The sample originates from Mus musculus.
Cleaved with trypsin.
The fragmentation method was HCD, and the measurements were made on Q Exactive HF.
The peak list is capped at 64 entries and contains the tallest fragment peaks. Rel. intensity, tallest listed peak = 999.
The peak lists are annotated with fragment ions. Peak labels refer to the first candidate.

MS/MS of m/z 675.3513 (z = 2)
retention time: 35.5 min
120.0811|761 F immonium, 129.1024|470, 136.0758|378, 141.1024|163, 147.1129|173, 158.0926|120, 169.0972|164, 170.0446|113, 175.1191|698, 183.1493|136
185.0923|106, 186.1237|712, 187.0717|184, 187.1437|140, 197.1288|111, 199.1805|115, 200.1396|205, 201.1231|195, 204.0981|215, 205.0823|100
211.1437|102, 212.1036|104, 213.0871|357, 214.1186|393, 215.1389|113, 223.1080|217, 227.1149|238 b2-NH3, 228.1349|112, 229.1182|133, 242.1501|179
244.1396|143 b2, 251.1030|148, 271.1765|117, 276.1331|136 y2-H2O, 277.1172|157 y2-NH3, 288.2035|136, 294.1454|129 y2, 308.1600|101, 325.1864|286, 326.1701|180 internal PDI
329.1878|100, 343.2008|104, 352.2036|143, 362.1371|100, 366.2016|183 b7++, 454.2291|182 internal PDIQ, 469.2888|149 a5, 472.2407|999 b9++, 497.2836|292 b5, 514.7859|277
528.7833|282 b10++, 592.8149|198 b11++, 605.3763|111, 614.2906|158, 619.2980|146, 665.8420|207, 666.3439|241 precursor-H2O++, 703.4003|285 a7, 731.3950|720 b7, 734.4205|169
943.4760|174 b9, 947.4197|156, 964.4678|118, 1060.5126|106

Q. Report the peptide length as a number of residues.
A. 12 amino acid residues.

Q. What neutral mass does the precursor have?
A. 1348.688 Da [(m/z − 1.00728) × 2].

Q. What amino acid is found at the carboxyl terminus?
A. Phenylalanine (F)

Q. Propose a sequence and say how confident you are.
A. SRPGVPHPDIQF, probability 99%

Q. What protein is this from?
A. Choline dehydrogenase, mitochondrial (Chdh, Q8BJ64), residues 391 to 402.

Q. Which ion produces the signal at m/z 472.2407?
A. Assignment for m/z 472.2407: b9++, i.e. the first 9 residues (SRPGVPHPD), charge 2+.